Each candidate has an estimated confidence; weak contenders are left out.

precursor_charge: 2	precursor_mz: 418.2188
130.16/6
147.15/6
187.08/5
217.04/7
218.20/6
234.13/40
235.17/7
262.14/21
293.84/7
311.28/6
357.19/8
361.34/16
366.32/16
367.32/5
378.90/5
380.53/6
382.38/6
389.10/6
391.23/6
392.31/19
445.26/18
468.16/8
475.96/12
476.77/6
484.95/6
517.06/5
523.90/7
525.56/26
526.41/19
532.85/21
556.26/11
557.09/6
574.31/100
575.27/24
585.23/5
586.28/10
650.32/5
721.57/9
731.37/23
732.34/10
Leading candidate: NFENLAK, very high
Mods: none; Bond coverage: 5 of 6; Protein: Src substrate cortactin (CTTN, Q14247); Neutral mass: 834.423 Da; Peptide ends: one end was not made by the enzyme; Order not fixed by the main ion series: N4-L5
Fragment ions: 574.31 -> y5; 234.13 -> a2; 575.27 -> y5 M+1; 262.14 -> b2; 445.26 -> y4; 361.34 -> y6(2+); 556.26 -> y5-H2O; 721.57 -> y6; 391.23 -> b3; 130.16 -> y1-NH3; 218.20 -> y2; 147.15 -> y1

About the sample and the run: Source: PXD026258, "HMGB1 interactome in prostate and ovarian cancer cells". The sample was sourced from Homo sapiens. The sample was digested using trypsin. Peptides were fragmented with CID and the spectra were recorded on LTQ Orbitrap Velos. Fragment tolerance: 0.5 m/z.